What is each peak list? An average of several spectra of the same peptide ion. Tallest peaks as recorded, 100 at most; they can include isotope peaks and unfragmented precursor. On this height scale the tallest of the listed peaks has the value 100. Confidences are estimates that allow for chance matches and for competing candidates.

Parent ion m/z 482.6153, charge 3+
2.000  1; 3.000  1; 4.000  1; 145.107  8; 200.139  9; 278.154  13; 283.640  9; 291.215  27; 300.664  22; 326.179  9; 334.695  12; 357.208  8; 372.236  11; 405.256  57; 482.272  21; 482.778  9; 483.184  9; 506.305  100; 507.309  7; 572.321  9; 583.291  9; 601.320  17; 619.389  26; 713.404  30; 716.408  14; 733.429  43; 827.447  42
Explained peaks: 145.107 tag ion, 291.215 y1, 372.236 b2, 405.256 y2, 506.305 y3, 507.309 y3 13C, 583.291 b4-17, 619.389 y4, 713.404 b5, 716.408 y5-17, 733.429 y5, 827.447 b6
Best match: (+144.10)-INNNINITNK(+144.10)
Posterior probability: 99%
Modifications: an iTRAQ 4-plex tag on the N-terminus and an iTRAQ 4-plex tag on K10; Calculated monoisotopic mass: 1444.8242 Da; Residues the ladder does not order: I1-N2, N3-I5

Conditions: The sample derives from Plasmodium falciparum. The data were collected using HCD fragmentation.